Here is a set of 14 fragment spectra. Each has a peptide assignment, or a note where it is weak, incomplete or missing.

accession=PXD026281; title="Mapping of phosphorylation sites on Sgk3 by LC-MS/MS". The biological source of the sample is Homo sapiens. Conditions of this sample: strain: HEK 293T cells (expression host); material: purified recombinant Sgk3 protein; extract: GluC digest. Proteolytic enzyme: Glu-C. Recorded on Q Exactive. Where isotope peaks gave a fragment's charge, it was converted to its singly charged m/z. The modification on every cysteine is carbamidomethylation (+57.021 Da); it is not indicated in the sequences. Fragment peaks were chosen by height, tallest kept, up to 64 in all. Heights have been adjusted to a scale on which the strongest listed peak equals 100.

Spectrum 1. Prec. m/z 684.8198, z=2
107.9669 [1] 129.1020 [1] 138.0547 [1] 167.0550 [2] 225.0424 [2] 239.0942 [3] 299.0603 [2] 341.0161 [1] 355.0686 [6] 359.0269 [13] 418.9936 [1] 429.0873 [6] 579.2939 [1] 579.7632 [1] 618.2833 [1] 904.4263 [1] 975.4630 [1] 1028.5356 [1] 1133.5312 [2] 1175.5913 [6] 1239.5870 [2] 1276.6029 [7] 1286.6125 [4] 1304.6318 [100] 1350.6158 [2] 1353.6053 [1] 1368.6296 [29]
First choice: AM(+15.99)SAAFRGQREE
Match probability: 0.60
Ions assigned: 1368.6296 (parent+) | 1133.5312 (y10-NH3+) | 975.4630 (y8-NH3+) | 618.2833 (y5+) | 904.4263 (y7-NH3+) | 1028.5356 (b10-CH4SO+)

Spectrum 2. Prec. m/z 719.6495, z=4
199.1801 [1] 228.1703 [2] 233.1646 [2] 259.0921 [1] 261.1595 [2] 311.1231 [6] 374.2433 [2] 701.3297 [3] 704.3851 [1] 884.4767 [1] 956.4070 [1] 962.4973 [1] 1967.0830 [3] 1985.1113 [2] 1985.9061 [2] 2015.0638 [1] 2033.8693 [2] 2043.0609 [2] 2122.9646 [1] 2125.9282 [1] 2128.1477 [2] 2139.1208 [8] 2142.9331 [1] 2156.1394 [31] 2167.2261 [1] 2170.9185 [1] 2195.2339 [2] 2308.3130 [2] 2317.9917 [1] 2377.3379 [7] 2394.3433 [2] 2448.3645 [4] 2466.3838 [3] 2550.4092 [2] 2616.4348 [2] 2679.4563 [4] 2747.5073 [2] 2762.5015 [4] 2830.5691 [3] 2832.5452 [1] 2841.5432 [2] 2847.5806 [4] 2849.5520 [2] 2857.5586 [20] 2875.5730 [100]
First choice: FLLLKGADINAPDKHHITPLLSAVYE
Match probability: 0.90
Protein's organism: Homo sapiens
Ions assigned: 2875.5730 (parent+) | 2377.3379 (b22-H2O+) | 311.1231 (y2+) | 2448.3645 (b23-H2O+) | 1967.0830 (b18-H2O+) | 2466.3838 (b23+) | 261.1595 (b2+) | 2308.3130 (b21+) | 233.1646 (a2+) | 374.2433 (b3+) | 1985.1113 (b18+) | 2195.2339 (b20+) | 2167.2261 (a20+)

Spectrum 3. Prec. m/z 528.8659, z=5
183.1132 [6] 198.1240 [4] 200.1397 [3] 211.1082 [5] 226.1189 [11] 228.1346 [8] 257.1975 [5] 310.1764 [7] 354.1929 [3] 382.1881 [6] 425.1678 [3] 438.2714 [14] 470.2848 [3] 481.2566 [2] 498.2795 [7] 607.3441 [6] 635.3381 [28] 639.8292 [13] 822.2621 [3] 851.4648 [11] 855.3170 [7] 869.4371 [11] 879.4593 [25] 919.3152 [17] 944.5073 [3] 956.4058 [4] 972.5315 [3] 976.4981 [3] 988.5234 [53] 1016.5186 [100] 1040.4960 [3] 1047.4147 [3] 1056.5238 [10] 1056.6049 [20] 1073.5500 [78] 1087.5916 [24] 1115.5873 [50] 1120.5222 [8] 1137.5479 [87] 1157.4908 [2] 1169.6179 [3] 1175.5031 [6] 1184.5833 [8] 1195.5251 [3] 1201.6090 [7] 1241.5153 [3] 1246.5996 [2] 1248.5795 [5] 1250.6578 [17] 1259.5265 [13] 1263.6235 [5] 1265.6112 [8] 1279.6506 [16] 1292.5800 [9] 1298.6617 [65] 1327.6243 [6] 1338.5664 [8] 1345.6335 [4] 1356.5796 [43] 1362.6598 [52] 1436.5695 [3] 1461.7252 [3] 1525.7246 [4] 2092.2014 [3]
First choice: NRQVHPFHVYPQPGM(+15.99)QRFRTE
Match probability: 0.99
Protein's organism: Homo sapiens
Ions assigned: 1016.5186 (b8+) | 1137.5479 (y9+) | 1073.5500 (y9-CH4SO+) | 1298.6617 (y11-CH4SO+) | 988.5234 (a8+) | 1362.6598 (y11+) | 1115.5873 (b9+) | 635.3381 (b5+) | 879.4593 (b7+) | 1087.5916 (a9+) | 639.8292 (b10++) | 226.1189 (int(PQ)) | 851.4648 (a7+) | 1120.5222 (y9-NH3+) | 228.1346 (int(QV)) | 1265.6112 (y10+) | 498.2795 (b4+) | 1201.6090 (y10-CH4SO+) | 607.3441 (a5+) | 382.1881 (b3-NH3+) | 1263.6235 (y20++) | 1248.5795 (y10-NH3+) | 1345.6335 (y11-NH3+) | 198.1240 (int(PQ-CO)) | 1525.7246 (y12+) | 1040.4960 (y8+) | 1461.7252 (y12-CH4SO+) | 976.4981 (y8-CH4SO+) | 470.2848 (a4+) | 200.1397 (int(QV-CO)) | 481.2566 (b4-NH3+)

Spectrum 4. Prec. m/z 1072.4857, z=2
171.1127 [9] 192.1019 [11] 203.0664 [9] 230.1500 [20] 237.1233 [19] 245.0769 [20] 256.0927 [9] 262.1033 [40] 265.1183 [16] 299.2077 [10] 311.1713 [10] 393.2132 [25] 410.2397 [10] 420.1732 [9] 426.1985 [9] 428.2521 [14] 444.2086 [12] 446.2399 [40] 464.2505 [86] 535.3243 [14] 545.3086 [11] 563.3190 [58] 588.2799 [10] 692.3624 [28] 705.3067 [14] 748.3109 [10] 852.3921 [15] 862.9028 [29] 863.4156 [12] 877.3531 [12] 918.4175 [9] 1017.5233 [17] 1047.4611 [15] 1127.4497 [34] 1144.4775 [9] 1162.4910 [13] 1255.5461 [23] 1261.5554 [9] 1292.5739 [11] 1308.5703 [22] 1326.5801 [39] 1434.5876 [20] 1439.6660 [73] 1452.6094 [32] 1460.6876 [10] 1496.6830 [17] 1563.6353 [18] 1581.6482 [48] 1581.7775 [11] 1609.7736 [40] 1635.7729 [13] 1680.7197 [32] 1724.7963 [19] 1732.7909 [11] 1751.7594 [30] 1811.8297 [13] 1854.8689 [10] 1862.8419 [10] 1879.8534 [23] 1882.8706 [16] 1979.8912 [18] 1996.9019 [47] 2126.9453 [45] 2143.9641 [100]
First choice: YTKAVECCDKALGLDSANE
Match probability: 0.99
Protein's organism: Homo sapiens
Ions assigned: 2143.9641 (parent+) | 464.2505 (b4+) | 1439.6660 (b12+) | 563.3190 (b5+) | 1581.6482 (y14+) | 1996.9019 (b18+) | 1609.7736 (b14+) | 262.1033 (y2+) | 446.2399 (b4-H2O+) | 1326.5801 (b11+) | 1127.4497 (b9+) | 1452.6094 (y13+) | 1680.7197 (y15+) | 1751.7594 (y16+) | 862.9028 (b15++) | 692.3624 (b6+) | 393.2132 (b3+) | 1879.8534 (y17+) | 1255.5461 (b10+) | 1308.5703 (b11-H2O+) | 230.1500 (int(TK)) | 1434.5876 (y13-H2O+) | 245.0769 (y2-NH3+) | 1724.7963 (b15+) | 237.1233 (a2+) | 1979.8912 (b18-NH3+) | 1563.6353 (y14-H2O+) | 1017.5233 (y10+) | 1496.6830 (b13+) | 1882.8706 (b17+) | 265.1183 (b2+) | 852.3921 (b7+) | 535.3243 (a5+) | 705.3067 (y7+) | 428.2521 (int(KAVE)) | 1811.8297 (b16+) | 1581.7775 (a14+) | 545.3086 (b5-H2O+) | 1292.5739 (y12+) | 299.2077 (int(KAV)) | 1854.8689 (a17+) | 1862.8419 (y17-NH3+) | 203.0664 (int(DS)) | 420.1732 (y4+) | 171.1127 (int(AV))

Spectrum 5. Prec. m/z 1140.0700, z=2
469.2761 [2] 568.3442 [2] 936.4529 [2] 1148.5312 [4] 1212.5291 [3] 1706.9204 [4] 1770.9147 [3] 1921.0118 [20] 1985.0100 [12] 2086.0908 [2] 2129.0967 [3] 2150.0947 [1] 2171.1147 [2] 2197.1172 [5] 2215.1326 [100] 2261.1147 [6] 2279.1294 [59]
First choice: IAVNAVLTVADM(+15.99)ERRDVDFE
Match probability: 0.90
Protein's organism: Homo sapiens
Ions assigned: 2279.1294 (parent+) | 1921.0118 (b18-CH4SO+) | 1985.0100 (b18+) | 1706.9204 (b16-CH4SO+) | 1148.5312 (y9-CH4SO+) | 1212.5291 (y9+) | 1770.9147 (b16+) | 936.4529 (y7+) | 568.3442 (b6+) | 469.2761 (b5+)

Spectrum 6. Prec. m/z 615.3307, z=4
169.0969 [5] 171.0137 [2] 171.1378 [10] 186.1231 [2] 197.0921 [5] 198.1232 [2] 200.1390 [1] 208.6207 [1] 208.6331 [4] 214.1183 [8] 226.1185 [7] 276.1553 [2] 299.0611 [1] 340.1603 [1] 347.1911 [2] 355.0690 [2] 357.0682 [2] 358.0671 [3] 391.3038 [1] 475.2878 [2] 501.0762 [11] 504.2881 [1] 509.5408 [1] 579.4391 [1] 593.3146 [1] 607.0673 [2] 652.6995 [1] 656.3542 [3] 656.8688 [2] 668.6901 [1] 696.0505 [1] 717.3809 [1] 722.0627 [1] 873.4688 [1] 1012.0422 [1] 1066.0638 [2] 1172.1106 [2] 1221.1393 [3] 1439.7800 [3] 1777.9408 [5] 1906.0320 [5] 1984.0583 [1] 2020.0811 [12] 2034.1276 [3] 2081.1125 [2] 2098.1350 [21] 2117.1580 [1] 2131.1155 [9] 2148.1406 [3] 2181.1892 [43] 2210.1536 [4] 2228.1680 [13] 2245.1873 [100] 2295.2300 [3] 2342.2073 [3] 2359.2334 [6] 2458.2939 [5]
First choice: VNPQNKAARLQISM(+15.99)CQKKAKE
Match probability: 0.90
Protein's organism: Homo sapiens
Ions assigned: 2245.1873 (y19+) | 2181.1892 (y19-CH4SO+) | 2228.1680 (y19-NH3+) | 2020.0811 (y17+) | 2131.1155 (y18-NH3+) | 214.1183 (b2+) | 226.1185 (int(PQ)) | 2359.2334 (y20+) | 2458.2939 (parent+) | 1777.9408 (y15+) | 197.0921 (b2-NH3+) | 1906.0320 (y16+) | 2295.2300 (y20-CH4SO+) | 2342.2073 (y20-NH3+) | 2148.1406 (y18+) | 1066.0638 (y18-NH3++) | 198.1232 (int(PQ-CO)) | 347.1911 (y3+) | 276.1553 (y2+) | 186.1231 (a2+) | 475.2878 (y4+) | 340.1603 (int(NPQ)) | 873.4688 (y7-H2O+) | 593.3146 (y15+++) | 200.1390 (int(KA))

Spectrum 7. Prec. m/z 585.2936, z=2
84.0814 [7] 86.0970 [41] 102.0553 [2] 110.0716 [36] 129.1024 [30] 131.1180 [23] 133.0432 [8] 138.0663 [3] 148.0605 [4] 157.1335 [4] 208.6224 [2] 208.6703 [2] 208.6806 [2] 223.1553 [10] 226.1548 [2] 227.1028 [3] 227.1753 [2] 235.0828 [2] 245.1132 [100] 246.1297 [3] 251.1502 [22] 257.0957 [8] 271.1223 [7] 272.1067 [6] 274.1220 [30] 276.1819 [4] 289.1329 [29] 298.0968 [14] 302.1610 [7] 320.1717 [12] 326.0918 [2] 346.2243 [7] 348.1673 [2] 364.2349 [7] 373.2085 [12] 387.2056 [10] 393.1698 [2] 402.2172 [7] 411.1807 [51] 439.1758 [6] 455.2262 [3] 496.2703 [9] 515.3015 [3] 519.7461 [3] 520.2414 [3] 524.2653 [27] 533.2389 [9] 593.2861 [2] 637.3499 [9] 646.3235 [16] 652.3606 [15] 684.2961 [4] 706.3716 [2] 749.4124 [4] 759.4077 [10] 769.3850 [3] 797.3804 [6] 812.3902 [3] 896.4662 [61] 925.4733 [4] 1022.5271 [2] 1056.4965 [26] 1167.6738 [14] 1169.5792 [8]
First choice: ICHLLCKPE
Match probability: 0.99
Protein's organism: Homo sapiens
Ions assigned: 245.1132 (y2+) | 896.4662 (y7+) | 411.1807 (b3+) | 86.0970 (imm. L/I) | 110.0716 (imm. H) | 274.1220 (b2+) | 289.1329 (int(CK)) | 524.2653 (b4+) | 1056.4965 (y8+) | 251.1502 (int(HL)) | 646.3235 (y5+) | 298.0968 (int(CH)) | 373.2085 (y3+) | 759.4077 (y6+) | 387.2056 (int(LLC)) | 223.1553 (int(HL-CO)) | 496.2703 (a4+) | 533.2389 (y4+) | 637.3499 (b5+) | 133.0432 (imm. C(cam)) | 1169.5792 (parent+) | 84.0814 (imm. K-NH3) | 364.2349 (int(HLL)) | 402.2172 (int(LCK)) | 797.3804 (b6+) | 148.0605 (y1+) | 925.4733 (b7+) | 246.1297 (a2+) | 519.7461 (y8-H2O++) | 515.3015 (int(LLCK)) | 227.1028 (y2-H2O+) | 520.2414 (y8-NH3++) | 769.3850 (a6+) | 226.1548 (int(KP)) | 1022.5271 (b8+) | 393.1698 (b3-H2O+) | 102.0553 (imm. E) | 227.1753 (int(LL))

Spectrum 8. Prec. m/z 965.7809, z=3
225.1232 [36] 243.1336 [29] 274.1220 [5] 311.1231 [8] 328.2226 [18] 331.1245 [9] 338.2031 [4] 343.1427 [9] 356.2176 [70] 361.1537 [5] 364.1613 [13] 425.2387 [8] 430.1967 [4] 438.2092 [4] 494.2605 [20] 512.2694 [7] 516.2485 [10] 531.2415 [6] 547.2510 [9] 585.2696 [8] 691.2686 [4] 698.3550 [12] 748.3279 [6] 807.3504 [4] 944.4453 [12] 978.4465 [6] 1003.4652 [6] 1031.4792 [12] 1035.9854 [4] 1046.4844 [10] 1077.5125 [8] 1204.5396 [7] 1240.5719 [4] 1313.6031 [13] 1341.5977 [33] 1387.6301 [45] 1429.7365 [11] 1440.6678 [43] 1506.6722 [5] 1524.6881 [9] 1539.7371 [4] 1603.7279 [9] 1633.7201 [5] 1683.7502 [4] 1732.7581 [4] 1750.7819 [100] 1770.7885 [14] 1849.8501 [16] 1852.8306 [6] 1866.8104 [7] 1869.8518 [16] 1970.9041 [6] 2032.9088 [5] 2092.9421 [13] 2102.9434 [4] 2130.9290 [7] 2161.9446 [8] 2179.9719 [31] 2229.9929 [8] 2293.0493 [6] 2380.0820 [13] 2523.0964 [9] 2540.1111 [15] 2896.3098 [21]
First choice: (+42.01)-SLICSISNEVPEHPCVSPVSNHVYE
Match probability: 0.99
Protein's organism: Homo sapiens
Ions assigned: 1750.7819 (y15+) | 356.2176 (b3+) | 1387.6301 (y12+) | 225.1232 (b2-H2O+) | 2179.9719 (y19+) | 243.1336 (b2+) | 328.2226 (a3+) | 1849.8501 (y16+) | 2540.1111 (y22+) | 2380.0820 (y21+) | 364.1613 (int(PEH)) | 2092.9421 (y18+) | 944.4453 (y8+) | 698.3550 (b6-H2O+) | 1031.4792 (y9+) | 1046.4844 (b9+) | 516.2485 (b4+) | 331.1245 (int(SNE)) | 2523.0964 (y22-NH3+) | 547.2510 (y4+) | 343.1427 (int(ICS-H2O)) | 1524.6881 (y13+) | 2161.9446 (y19-H2O+) | 311.1231 (y2+) | 585.2696 (b5-H2O+) | 2293.0493 (y20+) | 748.3279 (y6+) | 361.1537 (int(ICS)) | 274.1220 (int(IC)) | 1506.6722 (y13-H2O+) | 438.2092 (int(VSNH)) | 338.2031 (b3-H2O+) | 1732.7581 (y15-H2O+)

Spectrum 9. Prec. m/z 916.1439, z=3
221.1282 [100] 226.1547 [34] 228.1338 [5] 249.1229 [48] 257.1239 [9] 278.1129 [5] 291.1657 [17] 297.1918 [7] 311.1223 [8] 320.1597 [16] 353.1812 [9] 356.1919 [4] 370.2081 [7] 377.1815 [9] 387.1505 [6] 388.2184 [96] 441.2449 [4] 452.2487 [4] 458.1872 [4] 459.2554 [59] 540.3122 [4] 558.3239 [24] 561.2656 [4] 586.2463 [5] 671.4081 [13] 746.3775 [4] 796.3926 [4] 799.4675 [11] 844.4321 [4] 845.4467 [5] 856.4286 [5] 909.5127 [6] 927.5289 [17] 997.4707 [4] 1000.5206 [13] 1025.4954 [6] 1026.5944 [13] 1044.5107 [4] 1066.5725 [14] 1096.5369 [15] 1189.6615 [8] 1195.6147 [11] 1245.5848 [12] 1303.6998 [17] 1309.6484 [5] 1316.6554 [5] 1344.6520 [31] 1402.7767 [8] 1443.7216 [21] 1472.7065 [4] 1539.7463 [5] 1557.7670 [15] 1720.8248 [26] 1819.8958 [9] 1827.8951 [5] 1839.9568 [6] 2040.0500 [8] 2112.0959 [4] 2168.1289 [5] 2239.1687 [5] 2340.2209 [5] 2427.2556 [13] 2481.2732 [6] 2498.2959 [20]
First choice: TFASTASQLHSNVVNYVQQIVAPKGS
Match probability: 0.99
Protein's organism: Homo sapiens
Ions assigned: 221.1282 (a2+) | 388.2184 (y4+) | 459.2554 (y5+) | 249.1229 (b2+) | 226.1547 (int(PK)) | 1344.6520 (b13+) | 1720.8248 (b16+) | 558.3239 (y6+) | 1443.7216 (b14+) | 2498.2959 (y24+) | 927.5289 (y9+) | 1303.6998 (y12+) | 291.1657 (y3+) | 320.1597 (b3+) | 1557.7670 (b15+) | 2427.2556 (y23+) | 1026.5944 (y10+) | 671.4081 (y7+) | 1245.5848 (b12+) | 799.4675 (y8+) | 257.1239 (int(QQ)) | 377.1815 (int(VNY)) | 1819.8958 (b17+) | 1189.6615 (y11+) | 1402.7767 (y13+) | 297.1918 (int(APK)) | 370.2081 (y4-H2O+) | 909.5127 (y9-H2O+) | 1839.9568 (y17+) | 2481.2732 (y24-NH3+) | 2340.2209 (y22+) | 2168.1289 (y20+) | 2239.1687 (y21+) | 1316.6554 (a13+) | 278.1129 (int(NY)) | 1539.7463 (b15-H2O+) | 228.1338 (int(VQ)) | 561.2656 (b6-H2O+) | 356.1919 (int(VQQ)) | 1044.5107 (b10+) | 441.2449 (y5-H2O+) | 540.3122 (y6-H2O+)

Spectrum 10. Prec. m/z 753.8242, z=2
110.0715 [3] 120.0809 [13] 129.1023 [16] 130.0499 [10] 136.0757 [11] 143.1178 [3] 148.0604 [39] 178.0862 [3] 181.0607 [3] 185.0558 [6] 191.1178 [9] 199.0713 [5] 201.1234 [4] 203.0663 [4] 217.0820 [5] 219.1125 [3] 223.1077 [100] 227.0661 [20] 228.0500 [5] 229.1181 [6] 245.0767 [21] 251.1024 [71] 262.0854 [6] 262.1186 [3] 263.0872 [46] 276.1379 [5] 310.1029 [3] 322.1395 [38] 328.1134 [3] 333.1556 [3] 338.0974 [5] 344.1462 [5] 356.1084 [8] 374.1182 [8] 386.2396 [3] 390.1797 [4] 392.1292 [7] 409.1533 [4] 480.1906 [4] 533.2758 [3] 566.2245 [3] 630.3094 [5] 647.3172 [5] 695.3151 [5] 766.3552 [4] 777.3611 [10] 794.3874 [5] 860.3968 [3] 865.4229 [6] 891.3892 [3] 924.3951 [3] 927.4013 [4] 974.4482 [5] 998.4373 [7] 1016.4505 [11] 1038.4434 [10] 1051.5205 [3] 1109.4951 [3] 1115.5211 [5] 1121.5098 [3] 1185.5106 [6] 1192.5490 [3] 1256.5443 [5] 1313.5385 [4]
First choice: SYAFNM(+15.99)KSAVEDE
Match probability: 0.99
Protein's organism: Homo sapiens
Ions assigned: 223.1077 (a2+) | 251.1024 (b2+) | 263.0872 (y2+) | 148.0604 (y1+) | 322.1395 (b3+) | 245.0767 (y2-H2O+) | 120.0809 (imm. F) | 136.0757 (imm. Y) | 1016.4505 (b9+) | 777.3611 (y7+) | 1038.4434 (y9+) | 130.0499 (y1-H2O+) | 191.1178 (int(AF-CO)) | 374.1182 (y3-H2O+) | 392.1292 (y3+) | 998.4373 (b9-H2O+) | 229.1181 (int(VE)) | 1185.5106 (y10+) | 262.0854 (int(NM(+15.99))) | 794.3874 (b7-CH4SO+) | 276.1379 (int(M(+15.99)K)) | 1115.5211 (b10+) | 344.1462 (int(VED)) | 1256.5443 (y11+) | 974.4482 (y9-CH4SO+) | 927.4013 (b8-H2O+) | 480.1906 (int(AFNM(+15.99))) | 201.1234 (int(VE-CO)) | 390.1797 (int(NM(+15.99)K)) | 409.1533 (int(FNM(+15.99))) | 333.1556 (int(AFN)) | 1121.5098 (y10-CH4SO+) | 262.1186 (int(FN)) | 566.2245 (b5-NH3+) | 1051.5205 (b10-CH4SO+) | 219.1125 (int(AF)) | 860.3968 (y8-CH4SO+) | 1192.5490 (y11-CH4SO+) | 386.2396 (int(KSAV)) | 924.3951 (y8+)

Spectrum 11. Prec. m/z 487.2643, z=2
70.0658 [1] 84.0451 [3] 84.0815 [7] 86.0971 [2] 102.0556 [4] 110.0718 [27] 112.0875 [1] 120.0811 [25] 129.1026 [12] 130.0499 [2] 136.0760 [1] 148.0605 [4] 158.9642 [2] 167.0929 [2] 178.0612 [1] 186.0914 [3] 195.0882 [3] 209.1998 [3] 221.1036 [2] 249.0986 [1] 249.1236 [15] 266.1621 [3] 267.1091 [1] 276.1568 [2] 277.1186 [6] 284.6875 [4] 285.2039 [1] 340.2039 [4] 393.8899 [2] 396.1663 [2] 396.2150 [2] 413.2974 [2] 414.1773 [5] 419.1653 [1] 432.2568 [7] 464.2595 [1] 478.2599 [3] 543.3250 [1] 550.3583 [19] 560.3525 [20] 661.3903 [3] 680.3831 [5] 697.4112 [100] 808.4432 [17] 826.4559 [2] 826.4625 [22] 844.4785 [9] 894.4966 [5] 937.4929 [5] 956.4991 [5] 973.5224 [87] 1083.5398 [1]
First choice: FEHKRKE
Match probability: 0.99
Protein's organism: Homo sapiens
Ions assigned: 697.4112 (y5+) | 973.5224 (parent+) | 110.0718 (imm. H) | 120.0811 (imm. F) | 826.4625 (b6+) | 560.3525 (y4+) | 550.3583 (int(HKRK)) | 249.1236 (a2+) | 84.0815 (imm. K-NH3) | 432.2568 (y3+) | 277.1186 (b2+) | 680.3831 (y5-NH3+) | 414.1773 (b3+) | 148.0605 (y1+) | 340.2039 (y5-H2O++) | 102.0556 (imm. E) | 84.0451 (imm. E-H2O) | 266.1621 (int(HK)) | 478.2599 (parent-H2O++) | 413.2974 (int(KRK)) | 130.0499 (y1-H2O+) | 826.4559 (y6+) | 276.1568 (y2+) | 396.1663 (b3-H2O+) | 543.3250 (y4-NH3+) | 249.0986 (int(EH-H2O)) | 112.0875 (imm. R-NH3) | 267.1091 (int(EH)) | 285.2039 (int(KR))

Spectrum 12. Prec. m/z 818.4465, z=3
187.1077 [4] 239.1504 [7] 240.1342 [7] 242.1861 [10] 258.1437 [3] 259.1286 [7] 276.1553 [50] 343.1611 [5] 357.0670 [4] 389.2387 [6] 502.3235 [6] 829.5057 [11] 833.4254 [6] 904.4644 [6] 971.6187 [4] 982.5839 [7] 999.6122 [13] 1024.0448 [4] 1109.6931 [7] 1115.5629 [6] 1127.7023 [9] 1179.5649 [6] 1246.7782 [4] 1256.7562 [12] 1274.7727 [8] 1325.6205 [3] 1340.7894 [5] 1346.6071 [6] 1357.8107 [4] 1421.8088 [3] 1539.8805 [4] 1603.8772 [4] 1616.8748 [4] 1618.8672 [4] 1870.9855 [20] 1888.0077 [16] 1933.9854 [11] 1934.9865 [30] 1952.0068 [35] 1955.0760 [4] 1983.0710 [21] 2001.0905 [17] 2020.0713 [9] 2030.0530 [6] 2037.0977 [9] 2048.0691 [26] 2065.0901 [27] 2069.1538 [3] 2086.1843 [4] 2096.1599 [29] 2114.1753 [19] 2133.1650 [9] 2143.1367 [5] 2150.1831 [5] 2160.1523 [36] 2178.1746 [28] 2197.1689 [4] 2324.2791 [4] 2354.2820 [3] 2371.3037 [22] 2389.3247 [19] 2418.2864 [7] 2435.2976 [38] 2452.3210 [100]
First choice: QKGFRLVGLKFM(+15.99)QASEDLLKE
Match probability: 0.99
Ions assigned: 276.1553 (y2+) | 2160.1523 (b19-H2O+) | 1952.0068 (b17+) | 1934.9865 (b17-NH3+) | 2178.1746 (b19+) | 2065.0901 (b18+) | 2048.0691 (b18-NH3+) | 2114.1753 (b19-CH4SO+) | 2001.0905 (b18-CH4SO+) | 1888.0077 (b17-CH4SO+) | 999.6122 (b9+) | 1256.7562 (b11-H2O+) | 1933.9854 (b17-H2O+) | 829.5057 (b7+) | 242.1861 (int(LK)) | 1127.7023 (b10+) | 2133.1650 (y19-CH4SO+) | 2037.0977 (a18+) | 1274.7727 (b11+) | 239.1504 (b2-H2O+) | 982.5839 (b9-NH3+) | 1109.6931 (b10-H2O+) | 240.1342 (b2-NH3+) | 259.1286 (y2-NH3+) | 389.2387 (y3+) | 502.3235 (y4+) | 904.4644 (y8+) | 1179.5649 (y10+) | 1115.5629 (y10-CH4SO+) | 833.4254 (y7+) | 2150.1831 (a19+) | 1024.0448 (b18-H2O++) | 971.6187 (a9+) | 2197.1689 (y19+) | 1357.8107 (b12-CH4SO+) | 1603.8772 (b14-NH3+) | 1246.7782 (a11+) | 1421.8088 (b12+) | 258.1437 (y2-H2O+)

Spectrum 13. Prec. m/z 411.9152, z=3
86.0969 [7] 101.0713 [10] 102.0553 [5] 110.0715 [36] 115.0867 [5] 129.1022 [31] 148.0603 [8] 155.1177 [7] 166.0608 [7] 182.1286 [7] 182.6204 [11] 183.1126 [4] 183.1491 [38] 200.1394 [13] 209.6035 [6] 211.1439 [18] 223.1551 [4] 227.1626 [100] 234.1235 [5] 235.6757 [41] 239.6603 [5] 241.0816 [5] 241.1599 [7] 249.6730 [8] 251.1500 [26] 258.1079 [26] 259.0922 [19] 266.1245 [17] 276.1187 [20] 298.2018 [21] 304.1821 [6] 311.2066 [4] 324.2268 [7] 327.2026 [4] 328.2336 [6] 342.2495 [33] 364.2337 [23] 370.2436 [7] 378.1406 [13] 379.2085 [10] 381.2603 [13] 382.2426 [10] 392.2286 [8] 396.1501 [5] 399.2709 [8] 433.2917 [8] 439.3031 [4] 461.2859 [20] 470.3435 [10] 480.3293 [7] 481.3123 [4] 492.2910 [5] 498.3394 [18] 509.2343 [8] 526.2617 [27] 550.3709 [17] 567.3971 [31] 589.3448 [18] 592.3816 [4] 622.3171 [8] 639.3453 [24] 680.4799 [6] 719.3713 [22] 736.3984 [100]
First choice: KAKAVPLIHQE
Match probability: 0.99
Protein's organism: Homo sapiens
Ions assigned: 736.3984 (y6+) | 183.1491 (int(PL-CO)) | 110.0715 (imm. H) | 526.2617 (y4+) | 258.1079 (y2-H2O+) | 251.1500 (int(IH)) | 639.3453 (y5+) | 364.2337 (int(LIH)) | 719.3713 (y6-NH3+) | 298.2018 (b6++) | 461.2859 (int(PLIH)) | 276.1187 (y2+) | 259.0922 (y2-NH3+) | 211.1439 (int(PL)) | 498.3394 (b5+) | 589.3448 (int(PLIHQ)) | 266.1245 (int(HQ)) | 200.1394 (b2+) | 381.2603 (b4-H2O+) | 101.0713 (imm. Q) | 470.3435 (a5+) | 379.2085 (int(IHQ)) | 382.2426 (b4-NH3+) | 148.0603 (y1+) | 399.2709 (b4+) | 509.2343 (y4-NH3+) | 622.3171 (y5-NH3+) | 249.6730 (b5++) | 480.3293 (b5-H2O+) | 182.1286 (b2-H2O+) | 370.2436 (int(AKAV)) | 86.0969 (imm. L/I) | 241.1599 (b5-NH3++) | 324.2268 (int(PLI)) | 328.2336 (b3+) | 396.1501 (y3-NH3+) | 102.0553 (imm. E) | 492.2910 (int(LIHQ)) | 223.1551 (int(IH-CO)) | 183.1126 (b2-NH3+) | 311.2066 (b3-NH3+) | 481.3123 (b5-NH3+)

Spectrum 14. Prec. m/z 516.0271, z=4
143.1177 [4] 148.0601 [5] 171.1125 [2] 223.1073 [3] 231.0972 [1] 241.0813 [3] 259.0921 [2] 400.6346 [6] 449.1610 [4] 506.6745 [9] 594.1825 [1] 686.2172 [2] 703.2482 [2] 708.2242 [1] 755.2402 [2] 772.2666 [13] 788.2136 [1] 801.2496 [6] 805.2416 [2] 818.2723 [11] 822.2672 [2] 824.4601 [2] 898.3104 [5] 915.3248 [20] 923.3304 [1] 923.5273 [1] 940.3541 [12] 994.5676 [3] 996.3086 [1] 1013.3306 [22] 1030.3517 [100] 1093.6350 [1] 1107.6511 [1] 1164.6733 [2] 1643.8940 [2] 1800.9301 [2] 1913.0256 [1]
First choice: AVNKDKPLGAVALKSYEEE
Match probability: 0.90
Protein's organism: Escherichia coli
Ions assigned: 148.0601 (y1+) | 143.1177 (a2+) | 994.5676 (b10+) | 259.0921 (y2-H2O+) | 1164.6733 (b12+) | 171.1125 (b2+) | 923.5273 (b9+) | 1093.6350 (b11+)